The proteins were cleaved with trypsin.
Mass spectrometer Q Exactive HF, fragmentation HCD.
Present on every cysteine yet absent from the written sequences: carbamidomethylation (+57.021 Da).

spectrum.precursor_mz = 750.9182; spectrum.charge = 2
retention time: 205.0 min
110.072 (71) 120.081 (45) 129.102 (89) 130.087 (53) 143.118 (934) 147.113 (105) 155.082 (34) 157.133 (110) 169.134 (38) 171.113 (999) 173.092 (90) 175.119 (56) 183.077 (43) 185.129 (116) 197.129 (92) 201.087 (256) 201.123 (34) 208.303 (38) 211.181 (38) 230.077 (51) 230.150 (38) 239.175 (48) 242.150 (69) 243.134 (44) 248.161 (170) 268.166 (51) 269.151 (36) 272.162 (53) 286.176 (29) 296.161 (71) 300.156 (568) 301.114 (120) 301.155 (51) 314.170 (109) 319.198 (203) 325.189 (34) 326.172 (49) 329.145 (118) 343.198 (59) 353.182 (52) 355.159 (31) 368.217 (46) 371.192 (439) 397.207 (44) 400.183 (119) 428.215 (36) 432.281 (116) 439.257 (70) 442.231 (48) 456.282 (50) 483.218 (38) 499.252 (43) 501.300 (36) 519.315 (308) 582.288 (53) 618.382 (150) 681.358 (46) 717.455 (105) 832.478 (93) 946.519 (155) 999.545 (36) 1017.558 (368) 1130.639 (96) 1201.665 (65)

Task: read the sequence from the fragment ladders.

The precursor has m/z 750.9182 and charge 2+, which gives a neutral mass of 1499.822 Da.

From the C-terminus, the y series, with water plus one proton (19.018) as its origin:
y1 147.113: +128.095 = K
y2 248.161: +101.048 = T
y3 319.198: +71.037 = A
y4 432.281: +113.083 = L/I
y5 519.315: +87.034 = S
y6 618.382: +99.067 = V
y7 717.455: +99.073 = V
y8 832.478: +115.023 = D
y9 946.519: +114.041 = N
y10 1017.558: +71.039 = A
y11 1130.639: +113.081 = L/I
The whole peptide (MH+) lies 370.19 above the last y ion, matching unidentified residues

b ladder, starting at 1.007 for a proton, read from the N-terminus:
b2 171.113: +170.106 = possibly A + V, or G + L/I (order not shown)
b3 300.156: +129.043 = E
b4 371.192: +71.036 = A

That gives [170.106 Da]EALANDVVSLATK; these steps do not settle the rest. Mass does not tell L from I, so L stands for either.

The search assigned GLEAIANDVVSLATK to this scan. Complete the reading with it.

GL weighs 170.106, for the gap of 170.106.
Peptide mass: 1499.820 Da (calculated).

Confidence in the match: 99%
Peak labels:
y1: 147.113
y2: 248.161
y3: 319.198
y4: 432.281
y5: 519.315
y6: 618.382
y7: 717.455
y8: 832.478
y9: 946.519
y10: 1017.558
y11: 1130.639
b2: 171.113
b3: 300.156
b4: 371.192
y1-H2O: 129.102
y1-NH3: 130.087
y2-H2O: 230.150
y5-H2O: 501.300
y10-H2O: 999.545
b4-H2O: 353.182
a2: 143.118
a3: 272.162
a4: 343.198
internal-AT-H2O: 155.082
internal-AI-CO: 157.133
internal-AT: 173.092
internal-EA-H2O: 183.077
internal-AI: 185.129
internal-EA: 201.087
internal-SL: 201.123
internal-ND: 230.077
internal-LE: 243.134
internal-VVS-H2O: 268.166
internal-VVS: 286.176
internal-LEA-H2O: 296.161
internal-AND: 301.114
internal-LEA: 314.170
internal-NDV: 329.145
internal-ANDV: 400.183
internal-NDVV: 428.215